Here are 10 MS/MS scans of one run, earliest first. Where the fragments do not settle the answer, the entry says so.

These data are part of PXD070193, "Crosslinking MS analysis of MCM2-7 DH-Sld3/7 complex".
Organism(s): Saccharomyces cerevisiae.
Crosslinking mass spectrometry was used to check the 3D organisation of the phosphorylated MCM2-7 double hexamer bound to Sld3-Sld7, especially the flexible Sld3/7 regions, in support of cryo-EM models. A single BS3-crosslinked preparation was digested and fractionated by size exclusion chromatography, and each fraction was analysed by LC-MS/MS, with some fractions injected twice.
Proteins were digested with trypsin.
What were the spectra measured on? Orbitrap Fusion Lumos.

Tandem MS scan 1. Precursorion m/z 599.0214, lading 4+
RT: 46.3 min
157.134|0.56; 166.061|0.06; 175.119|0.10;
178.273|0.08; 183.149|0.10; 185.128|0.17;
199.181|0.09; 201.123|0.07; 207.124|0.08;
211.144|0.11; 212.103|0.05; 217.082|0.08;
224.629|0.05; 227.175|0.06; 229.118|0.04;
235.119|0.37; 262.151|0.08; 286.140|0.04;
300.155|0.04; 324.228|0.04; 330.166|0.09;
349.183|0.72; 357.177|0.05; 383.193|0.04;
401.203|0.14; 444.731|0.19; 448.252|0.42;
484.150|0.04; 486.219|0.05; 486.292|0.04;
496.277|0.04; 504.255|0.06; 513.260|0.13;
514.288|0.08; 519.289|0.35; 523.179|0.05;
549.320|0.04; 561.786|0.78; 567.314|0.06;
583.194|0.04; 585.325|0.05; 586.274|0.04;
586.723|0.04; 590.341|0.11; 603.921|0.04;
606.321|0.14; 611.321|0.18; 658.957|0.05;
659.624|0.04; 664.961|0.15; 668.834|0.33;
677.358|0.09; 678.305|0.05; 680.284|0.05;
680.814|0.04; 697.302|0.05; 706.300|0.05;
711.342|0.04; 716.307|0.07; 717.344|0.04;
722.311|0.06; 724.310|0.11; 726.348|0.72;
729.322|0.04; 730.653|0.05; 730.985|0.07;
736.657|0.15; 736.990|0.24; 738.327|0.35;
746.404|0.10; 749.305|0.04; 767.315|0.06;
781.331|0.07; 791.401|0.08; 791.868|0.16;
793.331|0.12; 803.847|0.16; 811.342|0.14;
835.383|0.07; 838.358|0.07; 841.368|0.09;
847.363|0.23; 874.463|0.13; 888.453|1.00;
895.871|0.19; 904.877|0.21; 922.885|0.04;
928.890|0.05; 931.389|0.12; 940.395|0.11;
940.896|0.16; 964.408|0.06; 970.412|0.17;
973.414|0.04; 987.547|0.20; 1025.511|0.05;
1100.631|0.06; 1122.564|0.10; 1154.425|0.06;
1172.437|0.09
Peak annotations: 157.134 is a2, 175.119 is y1, 185.128 is b2, 201.123 is int(DL-CO), 207.124 is int(PH-CO), 212.103 is int(PN), 217.082 is int(TD), 224.629 is y4²⁺, 229.118 is int(DL), 235.119 is int(PH), 262.151 is y2, 300.155 is int(DLA), 330.166 is int(LTD), 349.183 is y3, 383.193 is b4-H2O, 401.203 is b4, 444.731 is y9²⁺, 448.252 is y4, 486.292 is a5, 496.277 is b5-H2O, 504.255 is y10-H2O²⁺, 513.260 is y10²⁺, 514.288 is b5, 519.289 is y5, 561.786 is y11²⁺, 567.314 is b6-H2O, 585.325 is b6, 606.321 is y6, 611.321 is y12²⁺, 664.961 is y19³⁺, 668.834 is y13²⁺, 677.358 is y7, 706.300 is b7-H2O, 717.344 is y14-H2O²⁺, 724.310 is b7, 726.348 is y14²⁺, 736.990 is y21³⁺, 791.401 is y8, 791.868 is y15²⁺, 793.331 is b8-H2O, 811.342 is b8, 835.383 is y16²⁺, 888.453 is y9, 895.871 is y17-H2O²⁺, 904.877 is y17²⁺, 928.890 is b18-H2O²⁺, 931.389 is y18-H2O²⁺, 940.395 is y18²⁺, 940.896 is y18²⁺ isotope, 964.408 is b19-H2O²⁺, 973.414 is b19²⁺, 1025.511 is y10, 1122.564 is y11, 1154.425 is b11-H2O, 1172.437 is b11
Match: ALTDLADSMDDVPHPNASAVSSR and an aluminium ion in place of three protons (+23.958 Da), position not fixed by the fragments
Certainty: 90%
Protein match: DNA replication licensing factor MCM3 (MCM3, P24279)
Location: 128-150

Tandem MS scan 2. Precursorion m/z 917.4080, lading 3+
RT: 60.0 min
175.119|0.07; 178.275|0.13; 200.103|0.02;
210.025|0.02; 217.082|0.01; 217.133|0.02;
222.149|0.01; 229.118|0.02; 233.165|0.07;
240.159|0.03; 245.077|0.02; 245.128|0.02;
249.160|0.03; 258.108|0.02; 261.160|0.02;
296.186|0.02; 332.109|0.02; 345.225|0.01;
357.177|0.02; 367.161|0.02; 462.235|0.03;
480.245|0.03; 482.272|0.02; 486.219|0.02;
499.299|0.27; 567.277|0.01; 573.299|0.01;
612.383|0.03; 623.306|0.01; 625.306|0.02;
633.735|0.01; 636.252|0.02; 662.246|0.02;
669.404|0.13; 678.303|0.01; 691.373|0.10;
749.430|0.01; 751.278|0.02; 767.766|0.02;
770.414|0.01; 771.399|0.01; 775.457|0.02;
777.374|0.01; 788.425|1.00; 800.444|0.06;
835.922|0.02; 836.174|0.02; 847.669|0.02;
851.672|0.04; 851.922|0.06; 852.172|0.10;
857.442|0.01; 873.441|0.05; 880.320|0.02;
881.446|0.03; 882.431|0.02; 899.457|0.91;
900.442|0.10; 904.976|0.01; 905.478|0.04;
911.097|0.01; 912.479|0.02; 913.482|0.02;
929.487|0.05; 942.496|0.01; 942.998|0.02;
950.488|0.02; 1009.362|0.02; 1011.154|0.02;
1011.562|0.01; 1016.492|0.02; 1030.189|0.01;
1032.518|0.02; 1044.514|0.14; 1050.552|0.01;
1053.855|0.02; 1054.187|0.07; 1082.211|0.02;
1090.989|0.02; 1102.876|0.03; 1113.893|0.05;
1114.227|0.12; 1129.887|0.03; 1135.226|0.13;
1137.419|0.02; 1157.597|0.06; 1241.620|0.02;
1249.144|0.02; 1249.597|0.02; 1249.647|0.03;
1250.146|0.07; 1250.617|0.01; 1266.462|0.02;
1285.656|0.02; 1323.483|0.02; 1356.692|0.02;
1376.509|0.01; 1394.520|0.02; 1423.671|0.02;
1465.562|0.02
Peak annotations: 175.119 is y1, 200.103 is int(GAA), 249.160 is a2, 258.108 is int(EGA), 357.177 is int(QLD), 482.272 is y4-NH3, 486.219 is int(QLDE), 499.299 is y4, 612.383 is y5, 636.252 is b5, 669.404 is y6, 751.278 is b6, 800.444 is y7, 880.320 is b7, 929.487 is y8, 1009.362 is b8, 1044.514 is y9, 1137.419 is b9, 1157.597 is y10, 1266.462 is b10, 1285.656 is y11, 1323.483 is b11, 1356.692 is y12, 1376.509 is b12-H2O, 1394.520 is b12, 1465.562 is b13
Match: YIDDEDEEQEGAAQLDEMGLPVQR
Certainty: 99%
Elemental formula: C114H176N30O47S
Protein match: DNA replication licensing factor MCM2 (MCM2, P29469)
Location: 128-151

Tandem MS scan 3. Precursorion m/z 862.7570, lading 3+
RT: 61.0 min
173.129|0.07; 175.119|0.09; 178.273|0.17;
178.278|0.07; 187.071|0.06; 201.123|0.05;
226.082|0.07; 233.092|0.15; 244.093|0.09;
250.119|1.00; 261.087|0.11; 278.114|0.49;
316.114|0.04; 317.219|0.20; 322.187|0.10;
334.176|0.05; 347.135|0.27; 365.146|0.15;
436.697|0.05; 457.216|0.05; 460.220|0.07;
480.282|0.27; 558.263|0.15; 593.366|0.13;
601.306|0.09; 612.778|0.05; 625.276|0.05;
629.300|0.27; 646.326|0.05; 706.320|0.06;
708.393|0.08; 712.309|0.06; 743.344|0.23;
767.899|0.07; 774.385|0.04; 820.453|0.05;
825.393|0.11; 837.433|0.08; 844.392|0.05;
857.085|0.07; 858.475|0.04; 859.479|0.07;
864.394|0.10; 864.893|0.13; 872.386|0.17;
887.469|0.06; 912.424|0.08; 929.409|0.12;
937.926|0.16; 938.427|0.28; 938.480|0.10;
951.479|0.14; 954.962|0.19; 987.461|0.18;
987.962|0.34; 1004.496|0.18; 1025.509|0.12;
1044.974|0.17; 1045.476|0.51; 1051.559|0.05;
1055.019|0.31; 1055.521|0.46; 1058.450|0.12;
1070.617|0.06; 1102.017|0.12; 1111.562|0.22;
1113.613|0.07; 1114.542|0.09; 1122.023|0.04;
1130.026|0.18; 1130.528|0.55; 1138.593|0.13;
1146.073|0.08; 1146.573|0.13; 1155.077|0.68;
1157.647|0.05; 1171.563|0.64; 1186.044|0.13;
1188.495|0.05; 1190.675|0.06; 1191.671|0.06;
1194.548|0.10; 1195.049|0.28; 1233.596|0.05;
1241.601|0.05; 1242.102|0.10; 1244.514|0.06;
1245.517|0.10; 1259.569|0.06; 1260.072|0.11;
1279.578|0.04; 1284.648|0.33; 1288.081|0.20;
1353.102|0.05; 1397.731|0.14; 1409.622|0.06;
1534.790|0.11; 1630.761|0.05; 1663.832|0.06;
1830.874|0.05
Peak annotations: 173.129 is int(SL-CO), 201.123 is int(SL), 226.082 is int(NE-H2O), 244.093 is int(NE), 250.119 is a2, 261.087 is b2-NH3, 278.114 is b2, 317.219 is y2, 334.176 is int(YK[+42.0106]), 347.135 is b3-H2O, 365.146 is b3, 460.220 is b4-H2O, 480.282 is y3, 593.366 is y4, 708.393 is y5, 767.899 is y12²⁺, 774.385 is b7-H2O, 837.433 is y6, 857.085 is parent-NH3³⁺, 951.479 is y7, 954.962 is y15²⁺, 1004.496 is y16²⁺, 1045.476 is b18-NH3²⁺, 1055.019 is y17²⁺, 1055.521 is y17²⁺ isotope, 1111.562 is y18²⁺, 1114.542 is y8, 1146.073 is y19-H2O²⁺, 1146.573 is y19-NH3²⁺, 1155.077 is y19²⁺, 1171.563 is y9, 1284.648 is y10, 1397.731 is y11, 1534.790 is y12, 1663.832 is y13
Match: NYSLTVNMEHLIGYNEDIYK[+42.0106]K
Certainty: 85%
Other contenders: NYSLTVNMEHLIGYNEDIYKK[+42.0106] (confidence 5%)
The peaks do not settle the modification site.
Elemental formula: C116H176N28O37S
Protein match: Minichromosome maintenance protein 5 (MCM5, P29496)
Location: 58-78

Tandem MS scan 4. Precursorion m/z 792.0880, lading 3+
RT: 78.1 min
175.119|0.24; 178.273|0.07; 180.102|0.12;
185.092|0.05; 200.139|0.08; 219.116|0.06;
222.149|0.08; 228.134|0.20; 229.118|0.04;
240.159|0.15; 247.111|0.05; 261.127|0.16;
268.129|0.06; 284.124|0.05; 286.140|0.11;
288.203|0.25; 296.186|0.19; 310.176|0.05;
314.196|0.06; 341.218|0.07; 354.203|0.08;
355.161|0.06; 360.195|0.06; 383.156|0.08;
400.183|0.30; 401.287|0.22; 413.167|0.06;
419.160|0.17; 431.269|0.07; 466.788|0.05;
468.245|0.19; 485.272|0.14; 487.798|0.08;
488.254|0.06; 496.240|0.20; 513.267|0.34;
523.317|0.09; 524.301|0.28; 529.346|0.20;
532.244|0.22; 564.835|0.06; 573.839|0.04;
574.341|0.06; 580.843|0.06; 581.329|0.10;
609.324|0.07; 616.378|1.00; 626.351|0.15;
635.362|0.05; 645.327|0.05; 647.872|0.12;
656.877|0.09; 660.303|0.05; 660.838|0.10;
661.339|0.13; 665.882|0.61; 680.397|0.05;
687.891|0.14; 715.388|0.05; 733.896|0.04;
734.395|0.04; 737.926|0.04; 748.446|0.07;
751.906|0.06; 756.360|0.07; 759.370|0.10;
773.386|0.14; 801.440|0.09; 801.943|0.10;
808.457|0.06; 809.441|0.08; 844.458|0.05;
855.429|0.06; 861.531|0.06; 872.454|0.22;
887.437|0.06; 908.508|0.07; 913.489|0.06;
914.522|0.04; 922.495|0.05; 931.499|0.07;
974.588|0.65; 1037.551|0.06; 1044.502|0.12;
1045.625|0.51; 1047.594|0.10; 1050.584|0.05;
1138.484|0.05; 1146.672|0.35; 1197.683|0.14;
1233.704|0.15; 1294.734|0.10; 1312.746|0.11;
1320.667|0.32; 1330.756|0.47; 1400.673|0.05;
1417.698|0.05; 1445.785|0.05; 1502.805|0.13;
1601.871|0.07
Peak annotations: 310.176 is y2, 581.329 is y5, 660.838 is y12²⁺, 661.339 is y12²⁺ isotope, 680.397 is y6, 733.896 is b14²⁺, 734.395 is b14²⁺ isotope, 809.441 is y7, 908.508 is y8, 1037.551 is y9, 1320.667 is y12
Match: LLADLVDVSKPGEEVEVTGIYK
Certainty: 85%
Elemental formula: C107H176N24O36
Protein match: DNA replication licensing factor MCM2 (MCM2, P29469)
Location: 410-431

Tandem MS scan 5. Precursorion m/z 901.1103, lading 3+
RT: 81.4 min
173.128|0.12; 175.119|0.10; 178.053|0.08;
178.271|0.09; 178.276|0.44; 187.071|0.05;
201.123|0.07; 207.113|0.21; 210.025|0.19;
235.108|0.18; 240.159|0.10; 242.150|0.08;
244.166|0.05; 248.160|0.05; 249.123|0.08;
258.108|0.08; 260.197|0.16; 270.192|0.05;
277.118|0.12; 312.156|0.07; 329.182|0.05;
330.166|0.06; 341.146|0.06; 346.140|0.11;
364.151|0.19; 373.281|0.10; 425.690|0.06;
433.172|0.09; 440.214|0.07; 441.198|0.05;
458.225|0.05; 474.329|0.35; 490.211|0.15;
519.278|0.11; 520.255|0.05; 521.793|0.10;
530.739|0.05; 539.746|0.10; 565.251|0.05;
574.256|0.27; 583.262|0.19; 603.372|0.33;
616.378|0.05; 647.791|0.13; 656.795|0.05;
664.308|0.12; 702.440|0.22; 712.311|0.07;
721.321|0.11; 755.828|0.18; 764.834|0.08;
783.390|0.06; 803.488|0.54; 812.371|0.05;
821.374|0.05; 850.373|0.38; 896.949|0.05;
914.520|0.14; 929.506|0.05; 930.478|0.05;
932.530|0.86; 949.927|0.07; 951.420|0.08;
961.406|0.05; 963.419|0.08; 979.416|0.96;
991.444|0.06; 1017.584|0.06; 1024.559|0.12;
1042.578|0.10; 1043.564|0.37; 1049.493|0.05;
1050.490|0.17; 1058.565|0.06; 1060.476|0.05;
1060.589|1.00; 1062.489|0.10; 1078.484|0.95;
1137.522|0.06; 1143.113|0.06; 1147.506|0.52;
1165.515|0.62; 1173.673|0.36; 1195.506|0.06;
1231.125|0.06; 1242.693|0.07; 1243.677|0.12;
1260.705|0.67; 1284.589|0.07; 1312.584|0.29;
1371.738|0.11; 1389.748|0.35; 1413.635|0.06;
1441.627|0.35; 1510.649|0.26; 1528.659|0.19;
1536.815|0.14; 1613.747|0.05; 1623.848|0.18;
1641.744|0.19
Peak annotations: 173.128 is int(IS-CO), 187.071 is int(GE), 201.123 is int(IS), 207.113 is int(SF-CO), 235.108 is int(SF), 242.150 is int(LQ), 249.123 is int(FE-CO), 258.108 is int(QE), 260.197 is y2, 270.192 is b2, 277.118 is int(FE), 312.156 is int(ESL-H2O), 329.182 is int(SLQ), 330.166 is int(ESL), 346.140 is int(SFE-H2O), 364.151 is int(SFE), 373.281 is y3, 425.690 is b8²⁺, 458.225 is int(ESLQ), 474.329 is y4, 490.211 is b9²⁺, 520.255 is b4, 521.793 is y9-H2O²⁺, 530.739 is b10-H2O²⁺, 539.746 is b10²⁺, 574.256 is b11-H2O²⁺, 583.262 is b11²⁺, 603.372 is y5, 647.791 is b12-H2O²⁺, 656.795 is b12²⁺, 664.308 is b6, 702.440 is y6, 712.311 is b13-H2O²⁺, 755.828 is b14-H2O²⁺, 764.834 is b14²⁺, 803.488 is y7, 812.371 is b15-H2O²⁺, 821.374 is b15²⁺, 850.373 is b8, 914.520 is y8-H2O, 932.530 is y8, 949.927 is b17²⁺, 951.420 is a9, 961.406 is b9-H2O, 979.416 is b9, 991.444 is b18-H2O²⁺, 1042.578 is y9-H2O, 1043.564 is y9-NH3, 1050.490 is a10, 1060.476 is b10-H2O, 1060.589 is y9, 1078.484 is b10, 1137.522 is a11, 1147.506 is b11-H2O, 1165.515 is b11, 1173.673 is y10, 1242.693 is y11-H2O, 1243.677 is y11-NH3, 1260.705 is y11, 1284.589 is a12, 1312.584 is b12, 1371.738 is y12-H2O, 1389.748 is y12, 1413.635 is a13, 1441.627 is b13, 1510.649 is b14-H2O, 1528.659 is b14, 1536.815 is y13, 1613.747 is a15, 1623.848 is y14, 1641.744 is b15
Match: RISM[+31.9898]GSGEEVSFESLQETVETLLK
Certainty: 85%
Elemental formula: C114H189N29O44S
Protein match: Mitochondrial morphogenesis protein SLD7 (SLD7, Q08457)
Location: 229-252

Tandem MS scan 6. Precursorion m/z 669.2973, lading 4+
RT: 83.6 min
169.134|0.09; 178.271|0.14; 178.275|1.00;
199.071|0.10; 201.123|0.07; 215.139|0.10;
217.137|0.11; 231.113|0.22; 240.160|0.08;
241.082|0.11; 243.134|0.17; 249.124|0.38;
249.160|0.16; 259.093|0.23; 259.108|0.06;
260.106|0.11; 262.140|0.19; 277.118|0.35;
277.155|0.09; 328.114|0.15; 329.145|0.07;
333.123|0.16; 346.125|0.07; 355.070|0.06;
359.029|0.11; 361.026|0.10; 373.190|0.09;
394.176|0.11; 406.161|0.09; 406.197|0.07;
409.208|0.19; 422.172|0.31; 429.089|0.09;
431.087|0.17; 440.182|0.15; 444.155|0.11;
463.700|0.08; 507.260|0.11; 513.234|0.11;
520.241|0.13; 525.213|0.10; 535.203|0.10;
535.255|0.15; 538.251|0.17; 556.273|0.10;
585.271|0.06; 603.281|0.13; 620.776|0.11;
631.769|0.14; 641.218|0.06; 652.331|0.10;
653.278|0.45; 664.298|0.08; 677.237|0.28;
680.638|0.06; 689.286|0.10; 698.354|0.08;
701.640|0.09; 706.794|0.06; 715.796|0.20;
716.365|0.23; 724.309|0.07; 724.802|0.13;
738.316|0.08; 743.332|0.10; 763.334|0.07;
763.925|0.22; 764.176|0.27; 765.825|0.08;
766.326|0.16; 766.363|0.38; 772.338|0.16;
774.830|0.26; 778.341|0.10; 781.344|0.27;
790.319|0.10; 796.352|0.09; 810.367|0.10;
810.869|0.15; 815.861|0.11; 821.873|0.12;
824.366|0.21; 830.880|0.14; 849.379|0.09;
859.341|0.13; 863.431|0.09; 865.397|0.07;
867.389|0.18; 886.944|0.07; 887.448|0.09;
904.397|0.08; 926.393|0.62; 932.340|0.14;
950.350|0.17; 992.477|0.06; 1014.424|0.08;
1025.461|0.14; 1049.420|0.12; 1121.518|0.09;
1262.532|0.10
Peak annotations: 249.124 is a2, 259.108 is b2-H2O, 262.140 is y2, 277.118 is b2, 329.145 is int(DGGV), 333.123 is int(GGAM[+15.9949]), 373.190 is int(VC[+57.0215]I), 406.197 is int(YLE), 409.208 is y3, 422.172 is b3-H2O, 440.182 is b3, 520.241 is y4-H2O, 525.213 is y8²⁺, 535.255 is b4-H2O, 538.251 is y4, 631.769 is y11²⁺, 664.298 is b5-H2O, 677.237 is y5, 689.286 is y12²⁺, 715.796 is y13-H2O²⁺, 724.802 is y13²⁺, 772.338 is y14-H2O²⁺, 778.341 is b7-H2O, 781.344 is y14²⁺, 790.319 is y6, 796.352 is b7, 821.873 is y15-H2O²⁺, 830.880 is y15²⁺, 849.379 is b8-H2O, 867.389 is b8, 904.397 is y16²⁺, 932.340 is y7-H2O, 950.350 is y7, 1014.424 is b9, 1049.420 is y8, 1262.532 is y11
Match: EFYLEGGAM[+15.9949]VLADGGVVC[+57.0215]IDEFDK and an aluminium ion in place of three protons (+23.958 Da), position not fixed by the fragments
Certainty: 90%
Protein match: Minichromosome maintenance protein 5 (MCM5, P29496)
Location: 461-484

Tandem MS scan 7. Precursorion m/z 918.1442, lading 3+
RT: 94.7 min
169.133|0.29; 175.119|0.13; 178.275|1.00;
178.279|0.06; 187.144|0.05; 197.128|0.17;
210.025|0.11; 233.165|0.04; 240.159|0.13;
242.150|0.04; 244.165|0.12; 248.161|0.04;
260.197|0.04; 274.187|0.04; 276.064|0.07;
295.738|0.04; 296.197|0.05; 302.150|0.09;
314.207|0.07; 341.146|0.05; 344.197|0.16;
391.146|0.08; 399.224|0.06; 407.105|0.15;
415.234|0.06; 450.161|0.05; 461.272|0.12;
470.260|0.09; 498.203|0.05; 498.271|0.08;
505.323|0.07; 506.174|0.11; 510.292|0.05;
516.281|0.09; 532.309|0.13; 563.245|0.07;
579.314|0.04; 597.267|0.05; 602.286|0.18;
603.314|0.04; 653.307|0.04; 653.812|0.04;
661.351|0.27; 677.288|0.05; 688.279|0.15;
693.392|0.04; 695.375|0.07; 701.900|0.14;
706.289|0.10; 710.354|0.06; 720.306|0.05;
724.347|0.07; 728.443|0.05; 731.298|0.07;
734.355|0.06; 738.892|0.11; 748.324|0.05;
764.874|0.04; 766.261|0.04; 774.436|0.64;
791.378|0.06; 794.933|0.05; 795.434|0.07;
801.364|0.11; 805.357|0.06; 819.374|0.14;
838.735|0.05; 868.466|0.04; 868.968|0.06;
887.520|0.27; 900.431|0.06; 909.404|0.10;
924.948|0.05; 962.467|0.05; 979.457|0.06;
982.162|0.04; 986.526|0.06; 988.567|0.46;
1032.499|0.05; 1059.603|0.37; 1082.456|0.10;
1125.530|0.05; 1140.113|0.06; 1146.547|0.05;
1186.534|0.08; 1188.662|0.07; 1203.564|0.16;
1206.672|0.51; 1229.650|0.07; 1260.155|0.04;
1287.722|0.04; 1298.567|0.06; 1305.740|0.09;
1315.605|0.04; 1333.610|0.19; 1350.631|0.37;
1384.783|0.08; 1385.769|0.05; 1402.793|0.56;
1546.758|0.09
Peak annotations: 169.133 is int(PV-CO), 197.128 is int(PV), 242.150 is int(AK[+42.0106]), 260.197 is y2, 302.150 is int(GFP), 344.197 is int(FPV), 415.234 is int(PVFA), 450.161 is b4, 461.272 is y4, 516.281 is int(PVFAT), 532.309 is y5, 661.351 is y6, 677.288 is b6, 693.392 is y13-NH3²⁺, 701.900 is y13²⁺, 774.436 is y7, 794.933 is y15-H2O²⁺, 795.434 is y15-NH3²⁺, 887.520 is y8, 988.567 is y9, 1059.603 is y10, 1188.662 is y11-H2O, 1206.672 is y11, 1287.722 is y12-H2O, 1305.740 is y12, 1384.783 is y13-H2O, 1385.769 is y13-NH3, 1402.793 is y13
Match: NYDGNLNAK[+42.0106]NGFPVFATIIEANSIK
Certainty: 90%
Elemental formula: C124H190N32O39
Protein match: DNA replication licensing factor MCM2 (MCM2, P29469)
Location: 433-457

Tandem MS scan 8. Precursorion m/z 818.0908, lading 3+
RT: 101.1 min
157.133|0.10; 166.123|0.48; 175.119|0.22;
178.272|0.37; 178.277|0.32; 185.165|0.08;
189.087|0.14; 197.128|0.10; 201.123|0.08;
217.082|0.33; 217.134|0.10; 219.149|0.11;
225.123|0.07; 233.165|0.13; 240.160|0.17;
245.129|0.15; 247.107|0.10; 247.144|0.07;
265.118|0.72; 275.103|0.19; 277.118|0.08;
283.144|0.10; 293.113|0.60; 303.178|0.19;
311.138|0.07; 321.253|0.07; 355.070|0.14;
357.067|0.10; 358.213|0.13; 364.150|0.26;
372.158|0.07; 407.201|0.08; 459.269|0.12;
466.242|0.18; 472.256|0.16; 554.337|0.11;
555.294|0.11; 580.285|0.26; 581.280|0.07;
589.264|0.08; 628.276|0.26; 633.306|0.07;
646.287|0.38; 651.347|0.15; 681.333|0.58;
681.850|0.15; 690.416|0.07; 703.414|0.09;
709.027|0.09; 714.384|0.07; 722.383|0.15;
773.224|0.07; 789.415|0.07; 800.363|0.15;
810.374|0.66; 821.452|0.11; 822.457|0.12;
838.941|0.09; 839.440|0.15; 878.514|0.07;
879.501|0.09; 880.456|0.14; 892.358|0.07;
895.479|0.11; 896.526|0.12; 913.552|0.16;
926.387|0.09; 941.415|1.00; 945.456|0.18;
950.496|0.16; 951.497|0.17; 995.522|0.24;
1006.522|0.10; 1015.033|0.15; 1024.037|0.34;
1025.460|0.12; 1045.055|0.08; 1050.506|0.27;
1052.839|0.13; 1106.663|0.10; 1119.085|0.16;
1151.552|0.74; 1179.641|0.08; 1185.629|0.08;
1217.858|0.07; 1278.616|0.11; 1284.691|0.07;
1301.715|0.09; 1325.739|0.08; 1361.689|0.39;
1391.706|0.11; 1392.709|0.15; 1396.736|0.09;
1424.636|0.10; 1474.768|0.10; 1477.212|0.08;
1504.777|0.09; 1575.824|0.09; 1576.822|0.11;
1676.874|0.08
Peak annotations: 189.087 is a2, 217.082 is b2, 364.150 is b3, 838.941 is y16²⁺, 839.440 is y16²⁺ isotope, 895.479 is y17²⁺, 995.522 is y19²⁺, 1045.055 is y20²⁺, 1050.506 is y10, 1278.616 is y12, 1391.706 is y13, 1392.709 is y13 isotope, 1504.777 is y14, 1575.824 is y15, 1576.822 is y15 isotope, 1676.874 is y16
Match: SEFVEALTALLEVGNSTDKDSVK
Certainty: 90%
Elemental formula: C106H174N26O40
Protein match: Cell division control protein 45 (CDC45, Q08032)
Location: 422-444

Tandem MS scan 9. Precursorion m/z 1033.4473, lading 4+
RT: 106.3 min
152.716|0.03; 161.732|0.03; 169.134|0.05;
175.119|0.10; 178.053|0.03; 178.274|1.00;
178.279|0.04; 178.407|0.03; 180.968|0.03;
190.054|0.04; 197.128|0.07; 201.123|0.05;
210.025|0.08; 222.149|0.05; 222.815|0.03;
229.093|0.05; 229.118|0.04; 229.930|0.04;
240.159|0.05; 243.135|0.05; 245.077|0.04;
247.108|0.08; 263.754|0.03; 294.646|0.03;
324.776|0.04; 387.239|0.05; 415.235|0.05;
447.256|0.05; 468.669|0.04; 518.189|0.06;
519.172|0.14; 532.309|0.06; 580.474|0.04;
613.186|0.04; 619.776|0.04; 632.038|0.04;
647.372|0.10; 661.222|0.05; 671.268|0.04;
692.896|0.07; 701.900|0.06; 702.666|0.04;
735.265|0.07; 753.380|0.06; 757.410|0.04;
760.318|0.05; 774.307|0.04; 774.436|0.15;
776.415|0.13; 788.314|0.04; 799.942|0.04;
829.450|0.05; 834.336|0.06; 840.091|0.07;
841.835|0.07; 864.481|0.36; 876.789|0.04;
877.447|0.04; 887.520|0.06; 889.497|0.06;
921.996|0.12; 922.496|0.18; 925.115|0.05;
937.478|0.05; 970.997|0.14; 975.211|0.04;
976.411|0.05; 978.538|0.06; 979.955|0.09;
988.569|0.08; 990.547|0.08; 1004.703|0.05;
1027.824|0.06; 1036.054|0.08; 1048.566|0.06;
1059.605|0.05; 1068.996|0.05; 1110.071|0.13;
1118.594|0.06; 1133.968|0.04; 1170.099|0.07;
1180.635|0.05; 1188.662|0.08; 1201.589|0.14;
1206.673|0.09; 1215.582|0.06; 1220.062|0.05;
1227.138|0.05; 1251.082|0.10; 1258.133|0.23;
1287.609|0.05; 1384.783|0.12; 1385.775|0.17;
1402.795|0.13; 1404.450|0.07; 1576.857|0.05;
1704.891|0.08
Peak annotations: 447.256 is y4, 518.189 is b4-H2O, 519.172 is b4-NH3, 647.372 is y6, 760.318 is b6-H2O, 776.415 is y7, 864.481 is y15²⁺, 889.497 is y8, 921.996 is y16²⁺, 922.496 is y16²⁺ isotope, 978.538 is y17²⁺, 990.547 is y9, 1036.054 is y18²⁺, 1201.589 is y21-H3PO4²⁺, 1258.133 is y22-H3PO4²⁺, 1404.450 is b11
Match: QYEDLENS[+79.9663]DDDLLS[+79.9663]DM[+15.9949]DIDPLREELTLESLSNVK at M+1
Certainty: 90%
Elemental formula: C166H267N41O75P2S
Protein match: DNA replication licensing factor MCM2 (MCM2, P29469)
Location: 157-190

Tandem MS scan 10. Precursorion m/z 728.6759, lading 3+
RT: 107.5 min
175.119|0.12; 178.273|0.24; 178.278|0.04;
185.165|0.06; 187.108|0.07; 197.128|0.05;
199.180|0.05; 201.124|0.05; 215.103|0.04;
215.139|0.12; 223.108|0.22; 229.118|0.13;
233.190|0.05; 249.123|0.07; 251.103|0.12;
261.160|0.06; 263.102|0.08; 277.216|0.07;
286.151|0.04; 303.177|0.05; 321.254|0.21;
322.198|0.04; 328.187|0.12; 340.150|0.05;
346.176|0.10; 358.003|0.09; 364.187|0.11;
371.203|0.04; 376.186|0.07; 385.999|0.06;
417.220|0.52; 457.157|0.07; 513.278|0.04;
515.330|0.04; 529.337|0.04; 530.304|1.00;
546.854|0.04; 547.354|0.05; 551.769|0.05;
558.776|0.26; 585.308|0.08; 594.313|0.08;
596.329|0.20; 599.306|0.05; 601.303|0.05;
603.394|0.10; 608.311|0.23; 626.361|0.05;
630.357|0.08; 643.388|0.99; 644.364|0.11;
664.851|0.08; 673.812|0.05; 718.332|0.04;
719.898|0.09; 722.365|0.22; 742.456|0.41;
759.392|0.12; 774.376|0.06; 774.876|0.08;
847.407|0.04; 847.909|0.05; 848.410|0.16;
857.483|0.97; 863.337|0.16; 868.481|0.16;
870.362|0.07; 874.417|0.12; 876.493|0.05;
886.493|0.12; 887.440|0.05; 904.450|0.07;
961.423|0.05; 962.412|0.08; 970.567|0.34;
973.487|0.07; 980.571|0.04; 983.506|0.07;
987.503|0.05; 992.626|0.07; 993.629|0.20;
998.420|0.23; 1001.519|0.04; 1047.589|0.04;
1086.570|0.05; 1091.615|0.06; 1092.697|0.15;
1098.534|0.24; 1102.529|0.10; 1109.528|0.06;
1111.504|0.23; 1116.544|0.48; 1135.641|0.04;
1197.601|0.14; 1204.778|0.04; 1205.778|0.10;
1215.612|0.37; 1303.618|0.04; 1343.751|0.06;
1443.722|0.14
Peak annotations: 175.119 is y1, 263.102 is b2, 286.151 is y2-H2O, 376.186 is b3, 673.812 is y11²⁺, 774.376 is b13-H2O²⁺, 774.876 is b13-H2O²⁺ isotope, 863.337 is y7, 874.417 is b15-H2O²⁺, 962.412 is y8, 1109.528 is b9
Match: FDILC[+47.9847]VVRDLVDEEADER
Certainty: 35%